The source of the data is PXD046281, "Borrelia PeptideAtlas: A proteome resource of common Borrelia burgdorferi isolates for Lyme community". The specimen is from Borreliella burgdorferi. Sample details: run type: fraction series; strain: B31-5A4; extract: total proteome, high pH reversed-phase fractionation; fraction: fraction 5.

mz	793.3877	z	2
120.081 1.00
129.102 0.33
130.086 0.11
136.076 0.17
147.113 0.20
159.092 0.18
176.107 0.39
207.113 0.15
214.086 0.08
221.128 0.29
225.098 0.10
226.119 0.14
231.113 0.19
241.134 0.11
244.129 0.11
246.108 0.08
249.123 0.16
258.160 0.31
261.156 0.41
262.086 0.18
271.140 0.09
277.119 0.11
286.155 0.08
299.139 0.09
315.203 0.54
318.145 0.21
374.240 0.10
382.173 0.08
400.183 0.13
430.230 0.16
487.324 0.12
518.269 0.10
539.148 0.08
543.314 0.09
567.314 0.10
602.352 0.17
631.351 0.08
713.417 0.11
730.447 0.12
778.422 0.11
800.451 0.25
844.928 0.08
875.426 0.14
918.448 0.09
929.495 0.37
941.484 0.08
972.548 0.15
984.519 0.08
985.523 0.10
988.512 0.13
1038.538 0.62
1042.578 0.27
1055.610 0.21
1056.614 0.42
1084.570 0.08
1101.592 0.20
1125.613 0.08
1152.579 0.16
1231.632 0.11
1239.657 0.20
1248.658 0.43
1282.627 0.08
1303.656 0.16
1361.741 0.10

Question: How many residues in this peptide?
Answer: 12 residues in total.

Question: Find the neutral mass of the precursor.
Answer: The value is 1584.761 Da, the product of (m/z − 1.00728) and 2.

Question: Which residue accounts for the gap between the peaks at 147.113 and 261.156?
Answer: Gap of 114.043 observed, consistent with residue mass 114.043 for asparagine (N).

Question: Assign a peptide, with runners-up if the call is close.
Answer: [Acetyl]-ELFES[Phospho]QKDLINK (prob. 90%)

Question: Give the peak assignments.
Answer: imm(F) at 120.081 | y1-H2O at 129.102 | y1-NH3 at 130.086 | y1 at 147.113 | y2-NH3 at 244.129 | y2 at 261.156 | y3 at 374.240 | y4 at 487.324 | y5 at 602.352 | y6-NH3 at 713.417 | y6 at 730.447

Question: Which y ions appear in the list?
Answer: y1, y2, y3, y4, y5 and y6.

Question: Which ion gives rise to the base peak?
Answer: The ion imm(F) gives the peak at m/z 120.081; it corresponds to the immonium ion of phenylalanine.

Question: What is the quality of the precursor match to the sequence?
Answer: m/z calculated: 793.3791. Resulting error: +10.8 ppm.